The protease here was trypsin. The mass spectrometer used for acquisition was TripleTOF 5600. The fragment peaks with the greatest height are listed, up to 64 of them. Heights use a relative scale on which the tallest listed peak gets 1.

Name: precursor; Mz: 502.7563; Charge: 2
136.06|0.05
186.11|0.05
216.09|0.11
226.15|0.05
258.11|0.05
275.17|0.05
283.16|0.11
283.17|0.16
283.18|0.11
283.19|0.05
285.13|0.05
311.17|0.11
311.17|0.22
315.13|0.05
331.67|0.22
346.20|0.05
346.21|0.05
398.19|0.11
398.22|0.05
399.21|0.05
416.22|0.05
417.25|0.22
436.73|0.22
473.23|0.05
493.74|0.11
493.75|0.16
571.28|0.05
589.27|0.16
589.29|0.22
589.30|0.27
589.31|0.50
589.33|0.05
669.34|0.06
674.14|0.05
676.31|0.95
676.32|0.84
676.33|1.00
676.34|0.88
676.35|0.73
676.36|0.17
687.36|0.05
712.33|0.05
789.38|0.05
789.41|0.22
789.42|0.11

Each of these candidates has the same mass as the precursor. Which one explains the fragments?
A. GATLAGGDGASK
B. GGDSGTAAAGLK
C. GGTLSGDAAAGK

C, i.e. GGTLSGDAAAGK. Matches (b and y ions) = 0 for A, 0 for B and 8 for C.

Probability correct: 99%
Interpreted peaks: y8 676.33, y7 589.30, b4-H2O 311.17, y5 417.25, y10-H2O(2+) 436.73, y9 789.41, prec-H2O(2+) 493.75, y3 275.17, y4 346.21, b5 416.22, b6 473.23, y7-H2O 571.28, b9-H2O 712.33